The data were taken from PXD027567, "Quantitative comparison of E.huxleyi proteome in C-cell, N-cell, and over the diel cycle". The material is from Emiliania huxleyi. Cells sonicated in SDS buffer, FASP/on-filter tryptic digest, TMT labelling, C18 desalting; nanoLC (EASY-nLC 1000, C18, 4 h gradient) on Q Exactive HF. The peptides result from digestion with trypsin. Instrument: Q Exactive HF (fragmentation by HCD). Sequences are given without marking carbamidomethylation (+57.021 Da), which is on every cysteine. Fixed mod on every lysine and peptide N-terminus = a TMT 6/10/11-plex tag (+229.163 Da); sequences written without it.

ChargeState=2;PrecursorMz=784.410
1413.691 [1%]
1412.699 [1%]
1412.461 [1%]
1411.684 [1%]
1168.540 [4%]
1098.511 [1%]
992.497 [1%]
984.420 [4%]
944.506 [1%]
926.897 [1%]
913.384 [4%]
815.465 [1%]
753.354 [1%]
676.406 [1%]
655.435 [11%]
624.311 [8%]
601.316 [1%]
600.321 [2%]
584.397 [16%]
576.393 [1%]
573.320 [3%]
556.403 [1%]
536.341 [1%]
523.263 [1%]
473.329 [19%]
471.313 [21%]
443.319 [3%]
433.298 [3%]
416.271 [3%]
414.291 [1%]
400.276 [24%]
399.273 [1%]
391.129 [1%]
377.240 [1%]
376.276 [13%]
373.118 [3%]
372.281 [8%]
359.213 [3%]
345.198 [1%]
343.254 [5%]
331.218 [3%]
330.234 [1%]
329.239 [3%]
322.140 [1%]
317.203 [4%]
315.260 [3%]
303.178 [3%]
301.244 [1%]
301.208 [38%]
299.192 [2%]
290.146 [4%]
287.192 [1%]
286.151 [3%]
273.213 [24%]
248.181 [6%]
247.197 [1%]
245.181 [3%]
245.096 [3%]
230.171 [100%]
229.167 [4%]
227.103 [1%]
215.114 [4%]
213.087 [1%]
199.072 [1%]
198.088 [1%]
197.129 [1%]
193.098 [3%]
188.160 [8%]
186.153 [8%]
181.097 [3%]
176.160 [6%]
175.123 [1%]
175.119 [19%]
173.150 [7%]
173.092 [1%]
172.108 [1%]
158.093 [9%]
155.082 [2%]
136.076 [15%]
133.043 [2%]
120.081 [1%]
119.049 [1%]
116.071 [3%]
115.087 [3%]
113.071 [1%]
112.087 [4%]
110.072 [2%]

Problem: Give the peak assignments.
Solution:
y1+: 175.119
y3+: 303.178
y5+: 523.263
y6+: 624.311
y7+: 753.354
y8+: 913.384
y9+: 984.420
y11+: 1168.540
b1+: 301.208
b2+: 400.276
b3+: 471.313
b4+: 584.397
b5+: 655.435
b6+: 815.465
b7+: 944.506
y1-NH3+: 158.093
y2-NH3+: 215.114
y3-NH3+: 286.151
a1+: 273.213
a2+: 372.281
a3+: 443.319
a4+: 556.403
internal TGY: 322.140
internal CET-H2O: 373.118
internal CET: 391.129
immonium R-NH3: 112.087
immonium C(cam): 133.043
immonium Y: 136.076
whole tag: 230.171

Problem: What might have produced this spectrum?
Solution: AVALACETGYAGR
Match probability: 99%

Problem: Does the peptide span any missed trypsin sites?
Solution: No, none.

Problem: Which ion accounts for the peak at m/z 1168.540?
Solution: The peak at m/z 1168.540 comes from y11+, that is, the last 11 residues (ALACETGYAGR), charge 1+.

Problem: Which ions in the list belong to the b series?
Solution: b1, b2, b3, b4, b5, b6 and b7.

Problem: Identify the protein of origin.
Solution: Light harvesting protein (Lhcf30_1, R1BVJ8), residues 124 to 136; the same sequence is also encoded elsewhere (other genes: 1).